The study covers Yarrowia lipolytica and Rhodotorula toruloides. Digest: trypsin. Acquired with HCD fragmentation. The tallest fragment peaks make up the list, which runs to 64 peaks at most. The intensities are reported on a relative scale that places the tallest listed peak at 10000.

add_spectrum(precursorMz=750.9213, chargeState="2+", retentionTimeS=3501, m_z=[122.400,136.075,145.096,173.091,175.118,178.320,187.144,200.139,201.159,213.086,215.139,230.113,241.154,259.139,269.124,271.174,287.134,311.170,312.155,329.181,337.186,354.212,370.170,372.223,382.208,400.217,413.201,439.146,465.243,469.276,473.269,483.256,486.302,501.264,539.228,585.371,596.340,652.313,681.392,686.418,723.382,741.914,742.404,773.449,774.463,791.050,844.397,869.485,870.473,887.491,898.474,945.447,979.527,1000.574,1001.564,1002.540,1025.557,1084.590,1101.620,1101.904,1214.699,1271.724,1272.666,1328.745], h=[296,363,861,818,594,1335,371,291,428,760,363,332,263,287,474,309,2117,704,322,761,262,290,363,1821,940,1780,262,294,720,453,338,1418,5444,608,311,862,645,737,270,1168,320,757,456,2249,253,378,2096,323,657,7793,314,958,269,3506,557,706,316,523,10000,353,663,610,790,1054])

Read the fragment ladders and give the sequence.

Neutral precursor mass: 1499.828 Da, from m/z 750.9213 at charge 2+.

y series, reading in from the C-terminus, initial value water plus a proton (19.018):
y1 175.118: +156.100 = R
y 486.302: +311.184 = an unassigned stretch
y 585.371: +99.069 = V
y 686.418: +101.047 = T
y 773.449: +87.031 = S
y 887.491: +114.042 = N
y 1000.574: +113.083 = L/I
y 1101.620: +101.046 = T
y 1214.699: +113.079 = L/I
y 1271.724: +57.025 = G
y 1328.745: +57.021 = G
What is left from the last y ion to MH+: 172.09 = a gap that could be A + T

b series (read from the N-terminus; start 1.007, a proton):
b2 173.091: +172.084 = a gap that could be A + T
b3 230.113: +57.022 = G
b4 287.134: +57.021 = G
b5 400.217: +113.083 = L/I
b6 501.264: +101.047 = T

What the steps support is [gap 172.084]GGLTLNSTV[gap 311.184]R; they leave the rest open. Each L may be isoleucine.

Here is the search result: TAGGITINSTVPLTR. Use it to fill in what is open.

TA weighs 172.085, for the gap of 172.084.
PLT weighs 311.185, for the gap of 311.184.
Total: 1499.831 Da calculated, 1499.828 Da from the precursor.

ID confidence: high
Peak labels: y1 = 175.118, y4 = 486.302, y5 = 585.371, y6 = 686.418, y7 = 773.449, y8 = 887.491, y9 = 1000.574, y10 = 1101.620, y11 = 1214.699, y12 = 1271.724, y13 = 1328.745, b2 = 173.091, b3 = 230.113, b4 = 287.134, b5 = 400.217, b6 = 501.264, y2-NH3 = 259.139, y3-NH3 = 372.223, y4-NH3 = 469.276, y8-H2O = 869.485, y8-NH3 = 870.473, y10-NH3 = 1084.590, b4-H2O = 269.124, b5-H2O = 382.208, b6-H2O = 483.256, b7-H2O = 596.340, a2 = 145.096, a6 = 473.269, parent-H2O(2+) = 741.914, parent-NH3(2+) = 742.404, IT-CO internal = 187.144, IT internal = 215.139, TIN-H2O internal = 311.170, TIN internal = 329.181